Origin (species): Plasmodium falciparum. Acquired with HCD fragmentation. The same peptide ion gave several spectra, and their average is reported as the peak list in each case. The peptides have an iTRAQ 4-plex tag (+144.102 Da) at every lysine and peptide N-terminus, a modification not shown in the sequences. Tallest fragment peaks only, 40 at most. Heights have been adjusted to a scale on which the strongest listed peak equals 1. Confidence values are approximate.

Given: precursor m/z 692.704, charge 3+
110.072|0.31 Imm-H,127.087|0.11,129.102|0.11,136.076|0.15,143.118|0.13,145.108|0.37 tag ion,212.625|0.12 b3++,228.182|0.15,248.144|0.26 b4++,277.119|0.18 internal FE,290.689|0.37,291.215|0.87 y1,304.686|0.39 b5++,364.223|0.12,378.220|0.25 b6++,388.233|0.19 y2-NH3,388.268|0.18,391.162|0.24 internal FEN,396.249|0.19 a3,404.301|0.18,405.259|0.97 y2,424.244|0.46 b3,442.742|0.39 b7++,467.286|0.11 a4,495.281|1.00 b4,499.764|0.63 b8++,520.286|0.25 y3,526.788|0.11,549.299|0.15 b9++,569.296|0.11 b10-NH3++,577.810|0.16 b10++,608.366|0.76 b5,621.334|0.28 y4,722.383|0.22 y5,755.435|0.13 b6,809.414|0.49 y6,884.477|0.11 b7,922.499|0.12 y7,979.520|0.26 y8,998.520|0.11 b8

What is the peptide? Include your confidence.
{"AAHAIFENVGISTTDNK": "99%"}

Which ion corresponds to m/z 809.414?
At m/z 809.414 the ion is y6, which denotes the last 6 residues (STTDNK), charge 1+.

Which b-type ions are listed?
b3, b4, b5, b6, b7, b8, b9 and b10.

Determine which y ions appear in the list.
y1, y2, y3, y4, y5, y6, y7 and y8.